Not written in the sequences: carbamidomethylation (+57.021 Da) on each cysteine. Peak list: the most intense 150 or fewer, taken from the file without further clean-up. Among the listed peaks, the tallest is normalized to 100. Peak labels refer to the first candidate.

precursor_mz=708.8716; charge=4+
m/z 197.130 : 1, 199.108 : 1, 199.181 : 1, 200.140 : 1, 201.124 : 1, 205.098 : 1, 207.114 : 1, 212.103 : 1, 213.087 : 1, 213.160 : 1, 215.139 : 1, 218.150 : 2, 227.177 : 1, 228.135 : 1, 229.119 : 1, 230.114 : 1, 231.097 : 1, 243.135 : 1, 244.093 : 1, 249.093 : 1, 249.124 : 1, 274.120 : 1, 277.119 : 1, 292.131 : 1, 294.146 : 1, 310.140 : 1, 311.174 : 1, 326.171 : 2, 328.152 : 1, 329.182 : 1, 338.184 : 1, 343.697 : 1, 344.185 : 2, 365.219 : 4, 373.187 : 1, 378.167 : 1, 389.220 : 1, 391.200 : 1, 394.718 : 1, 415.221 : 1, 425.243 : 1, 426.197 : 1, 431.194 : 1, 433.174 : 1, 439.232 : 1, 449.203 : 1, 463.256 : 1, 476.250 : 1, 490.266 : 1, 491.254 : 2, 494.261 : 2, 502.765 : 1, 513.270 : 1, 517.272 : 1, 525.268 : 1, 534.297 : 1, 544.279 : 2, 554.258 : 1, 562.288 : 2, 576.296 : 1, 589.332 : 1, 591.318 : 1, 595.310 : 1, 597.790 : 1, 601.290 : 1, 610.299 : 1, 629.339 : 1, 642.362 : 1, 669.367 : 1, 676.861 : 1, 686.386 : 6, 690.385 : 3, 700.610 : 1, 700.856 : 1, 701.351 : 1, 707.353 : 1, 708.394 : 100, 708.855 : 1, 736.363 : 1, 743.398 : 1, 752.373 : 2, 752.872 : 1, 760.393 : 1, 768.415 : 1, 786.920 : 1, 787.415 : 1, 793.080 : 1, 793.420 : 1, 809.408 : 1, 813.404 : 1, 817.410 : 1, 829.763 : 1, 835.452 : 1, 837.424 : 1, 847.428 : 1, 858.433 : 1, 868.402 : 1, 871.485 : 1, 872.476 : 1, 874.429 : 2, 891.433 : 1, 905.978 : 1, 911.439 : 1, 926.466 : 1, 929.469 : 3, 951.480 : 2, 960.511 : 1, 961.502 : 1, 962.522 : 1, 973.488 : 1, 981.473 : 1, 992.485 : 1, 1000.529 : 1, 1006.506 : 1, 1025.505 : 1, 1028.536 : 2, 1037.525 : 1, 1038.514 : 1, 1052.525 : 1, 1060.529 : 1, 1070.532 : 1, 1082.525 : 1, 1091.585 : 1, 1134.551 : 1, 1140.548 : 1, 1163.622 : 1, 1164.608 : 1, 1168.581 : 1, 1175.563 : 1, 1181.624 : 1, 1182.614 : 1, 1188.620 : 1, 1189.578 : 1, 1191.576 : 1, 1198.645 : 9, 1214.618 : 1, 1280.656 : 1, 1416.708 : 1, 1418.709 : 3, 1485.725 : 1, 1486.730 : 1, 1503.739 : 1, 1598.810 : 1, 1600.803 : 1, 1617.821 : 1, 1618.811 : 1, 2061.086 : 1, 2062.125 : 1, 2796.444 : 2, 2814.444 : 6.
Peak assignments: 212.103 -> b2-H2O | 213.087 -> b2-NH3 | 230.114 -> b2 | 310.140 -> internal-PTE-H2O | 311.174 -> b3-H2O | 328.152 -> internal-PTE | 329.182 -> b3 | 338.184 -> internal-TVH | 343.697 -> y6^2+ | 389.220 -> y3 | 439.232 -> b4-H2O | 490.266 -> y4 | 502.765 -> b9-H2O^2+ | 513.270 -> internal-PTEGK | 554.258 -> b5-H2O | 576.296 -> b10-H2O^2+ | 589.332 -> y5 | 591.318 -> y11-NH3^2+ | 669.367 -> y6-NH3 | 676.861 -> y24^4+ | 686.386 -> y6 | 752.373 -> b13-H2O^2+ | 752.872 -> b13-H2O^2+ isotope | 768.415 -> y14^2+ | 809.408 -> b14-NH3^2+ | 891.433 -> b8-H2O | 905.978 -> y16^2+ | 962.522 -> y17^2+ | 981.473 -> b17^2+ | 1000.529 -> y9 | 1181.624 -> y11-NH3 | 1188.620 -> y21^2+ | 1198.645 -> y11 | 1416.708 -> b12-H2O | 1503.739 -> b13-H2O | 1617.821 -> b14-NH3 | 1618.811 -> b14-NH3 isotope | 2061.086 -> y18
Interpretation: QTVQDTVHIFQHSIPTEGKPVTNQK (confidence 0.90)
PTMs: none; Error: +0.2 ppm; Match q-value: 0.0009; Protein match: Bleomycin hydrolase isoform X1 (blmh, A0AC58HA82); Measured neutral mass: 2831.457 Da; Residues whose order the peaks leave open: D5-V7, F10-Q11, H12-I14, P15-T16, G18-K19, N23-K25

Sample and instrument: The sample originates from Danio rerio. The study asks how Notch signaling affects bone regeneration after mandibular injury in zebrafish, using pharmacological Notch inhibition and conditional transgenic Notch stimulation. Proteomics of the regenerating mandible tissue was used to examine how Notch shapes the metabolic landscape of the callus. The sample: material: regenerating mandible tissue. Digestion: trypsin. The mass spectrometer was Q Exactive HF. Note that fragments of known charge are reported as if singly charged.